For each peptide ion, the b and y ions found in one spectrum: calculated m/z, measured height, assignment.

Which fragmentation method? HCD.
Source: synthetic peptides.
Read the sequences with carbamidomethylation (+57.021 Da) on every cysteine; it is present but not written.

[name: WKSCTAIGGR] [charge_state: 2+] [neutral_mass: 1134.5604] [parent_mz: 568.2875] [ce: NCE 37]
821.3934 Th / 1.000 y8
734.3614 Th / 0.184 y7
475.2478 Th / 0.129 y9^2
574.3307 Th / 0.104 y6
289.1619 Th / 0.084 y3
473.2831 Th / 0.084 y5
949.4884 Th / 0.081 y9
315.1815 Th / 0.054 b2
175.1190 Th / 0.050 y1
402.2459 Th / 0.044 y4
232.1404 Th / 0.011 y2
847.4131 Th / 0.004 b7

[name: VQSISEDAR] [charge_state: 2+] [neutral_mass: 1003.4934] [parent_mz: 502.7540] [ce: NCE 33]
777.3737 Th / 1.000 y7
246.1561 Th / 0.350 y2
228.1343 Th / 0.341 b2
577.2576 Th / 0.322 y5
690.3417 Th / 0.196 y6
175.1190 Th / 0.170 y1
315.1663 Th / 0.081 b3
490.2256 Th / 0.066 y4
905.4323 Th / 0.043 y8
361.1830 Th / 0.041 y3
759.3519 Th / 0.037 b7
453.2198 Th / 0.025 y8^2
345.6745 Th / 0.016 y6^2

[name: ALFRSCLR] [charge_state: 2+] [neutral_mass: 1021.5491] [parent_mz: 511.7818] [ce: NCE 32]
175.1190 Th / 1.000 y1
535.2657 Th / 0.450 y4
185.1284 Th / 0.323 b2
848.4447 Th / 0.259 b7
735.3607 Th / 0.233 b6
419.7213 Th / 0.165 y6^2
448.2337 Th / 0.126 y3
288.2030 Th / 0.115 y2
488.2980 Th / 0.078 b4
346.1870 Th / 0.061 y5^2
476.2633 Th / 0.060 y7^2
368.1840 Th / 0.044 b6^2
691.3668 Th / 0.044 y5

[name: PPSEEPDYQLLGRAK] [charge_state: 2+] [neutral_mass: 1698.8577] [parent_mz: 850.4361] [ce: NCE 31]
801.9097 Th / 1.000 y14^2
1160.6422 Th / 0.817 y10
948.5625 Th / 0.441 y8
540.2300 Th / 0.406 b5
752.3098 Th / 0.291 b7
1289.6848 Th / 0.197 y11
741.8648 Th / 0.168 b13^2
1505.7594 Th / 0.166 y13
411.1874 Th / 0.152 b4
1602.8123 Th / 0.139 y14
431.2725 Th / 0.131 y4
580.8248 Th / 0.130 y10^2
753.3834 Th / 0.114 y13^2
777.3834 Th / 0.104 b14^2
1418.7274 Th / 0.090 y12
785.4992 Th / 0.085 y7
544.3566 Th / 0.077 y5
657.4406 Th / 0.075 y6
1063.5895 Th / 0.061 y9
282.1448 Th / 0.057 b3
1043.4316 Th / 0.053 b9
147.1128 Th / 0.050 y1
195.1128 Th / 0.041 b2
709.8674 Th / 0.036 y12^2
1156.5157 Th / 0.035 b10
645.3461 Th / 0.030 y11^2
218.1499 Th / 0.029 y2
915.3730 Th / 0.027 b8

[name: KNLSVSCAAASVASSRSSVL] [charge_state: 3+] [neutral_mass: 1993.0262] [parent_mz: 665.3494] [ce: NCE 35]
806.4366 Th / 1.000 y8
735.3995 Th / 0.569 y7
132.1019 Th / 0.464 y1
860.4294 Th / 0.311 b8
992.5371 Th / 0.304 y10
931.4666 Th / 0.286 b9
905.5051 Th / 0.278 y9
648.3675 Th / 0.166 y6
542.3297 Th / 0.158 b5
789.3923 Th / 0.134 b7
430.7184 Th / 0.130 b8^2
882.4389 Th / 0.096 b18^2
931.9731 Th / 0.096 b19^2
231.1703 Th / 0.095 y2
1063.5742 Th / 0.094 y11
933.4729 Th / 0.080 y19^2
466.2369 Th / 0.074 b9^2
356.2292 Th / 0.071 b3
629.3617 Th / 0.070 b6
776.3934 Th / 0.060 y16^2

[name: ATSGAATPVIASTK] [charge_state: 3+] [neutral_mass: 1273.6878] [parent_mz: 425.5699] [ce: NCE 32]
519.3137 Th / 1.000 y5
173.0921 Th / 0.862 b2
406.2296 Th / 0.507 y4
358.2211 Th / 0.504 y7^2
715.4349 Th / 0.404 y7
335.1925 Th / 0.345 y3
560.2675 Th / 0.337 b7
618.3821 Th / 0.288 y6
147.1128 Th / 0.269 y1
459.2198 Th / 0.241 b6
248.1605 Th / 0.190 y2
317.1456 Th / 0.163 b4
657.3203 Th / 0.081 b8
260.1605 Th / 0.073 y5^2

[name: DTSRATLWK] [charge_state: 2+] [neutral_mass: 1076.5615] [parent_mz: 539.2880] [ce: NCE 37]
745.3839 Th / 1.000 b7
147.1128 Th / 0.504 y1
632.2998 Th / 0.464 b6
333.1921 Th / 0.308 y2
931.4632 Th / 0.278 b8
481.7745 Th / 0.109 y8^2
460.2150 Th / 0.105 b4
531.2521 Th / 0.059 b5
861.4941 Th / 0.054 y7
217.0819 Th / 0.051 b2
446.2762 Th / 0.033 y3
618.3610 Th / 0.033 y5
466.2352 Th / 0.033 b8^2
316.6536 Th / 0.029 b6^2
431.2507 Th / 0.011 y7^2
547.3239 Th / 0.011 y4

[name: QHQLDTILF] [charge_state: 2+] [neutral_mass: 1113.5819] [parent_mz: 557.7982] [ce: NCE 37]
166.0863 Th / 1.000 y1
723.3420 Th / 0.207 b6
279.1703 Th / 0.186 y2
836.4261 Th / 0.168 b7
394.1833 Th / 0.153 b3
266.1248 Th / 0.141 b2
622.2944 Th / 0.048 b5
362.1747 Th / 0.046 b6^2
507.2674 Th / 0.042 b4

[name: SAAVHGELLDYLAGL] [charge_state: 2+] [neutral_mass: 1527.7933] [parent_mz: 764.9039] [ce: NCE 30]
993.5000 Th / 1.000 b10
1156.5634 Th / 0.964 b11
189.1234 Th / 0.448 y2
497.2536 Th / 0.394 b10^2
260.1605 Th / 0.310 y3
132.1019 Th / 0.294 y1
765.3890 Th / 0.277 b8
578.7853 Th / 0.252 b11^2
1269.6473 Th / 0.217 b12
878.4730 Th / 0.203 b9
652.3049 Th / 0.157 b7
466.2408 Th / 0.124 b5
373.2445 Th / 0.074 y4
635.3273 Th / 0.058 b12^2
1340.6844 Th / 0.058 b13
230.1135 Th / 0.045 b3
1397.7059 Th / 0.044 b14
523.2623 Th / 0.044 b6
159.0764 Th / 0.043 b2
439.7402 Th / 0.041 b9^2
536.3079 Th / 0.019 y5
670.8459 Th / 0.017 b13^2
329.1819 Th / 0.015 b4
383.1981 Th / 0.013 b8^2
699.3566 Th / 0.011 b14^2
1006.5455 Th / 0.006 y9
650.3508 Th / 0.004 y12^2
651.3348 Th / 0.004 y6

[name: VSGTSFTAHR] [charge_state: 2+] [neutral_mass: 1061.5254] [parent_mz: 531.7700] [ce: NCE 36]
963.4643 Th / 1.000 y9
876.4323 Th / 0.979 y8
718.3631 Th / 0.968 y6
484.2627 Th / 0.669 y4
631.3311 Th / 0.631 y5
175.1190 Th / 0.438 y1
187.1077 Th / 0.326 b2
383.2150 Th / 0.292 y3
819.4108 Th / 0.224 y7
312.1779 Th / 0.197 y2
482.2358 Th / 0.169 y9^2
410.2090 Th / 0.107 y7^2
359.6852 Th / 0.090 y6^2
438.7198 Th / 0.083 y8^2
316.1692 Th / 0.058 y5^2
244.1292 Th / 0.037 b3
345.1768 Th / 0.033 b4

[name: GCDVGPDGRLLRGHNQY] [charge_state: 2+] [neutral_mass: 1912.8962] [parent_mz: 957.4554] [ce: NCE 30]
607.3311 Th / 1.000 y10^2
791.4158 Th / 0.982 y14^2
866.9185 Th / 0.084 b16^2
333.0863 Th / 0.068 b3
848.9293 Th / 0.065 y15^2
741.8817 Th / 0.053 y13^2
618.2631 Th / 0.048 y5
802.8892 Th / 0.046 b15^2
1000.5323 Th / 0.036 y8
1213.6549 Th / 0.035 y10
701.2559 Th / 0.034 b7
745.8677 Th / 0.034 b14^2
713.3709 Th / 0.026 y12^2
914.3785 Th / 0.025 b9
218.0594 Th / 0.022 b2
1296.6477 Th / 0.022 b12
561.2416 Th / 0.020 y4
424.1827 Th / 0.019 y3
489.1762 Th / 0.015 b5
432.1548 Th / 0.014 b4
928.9446 Th / 0.014 y16^2
887.4482 Th / 0.012 y7
182.0812 Th / 0.010 y1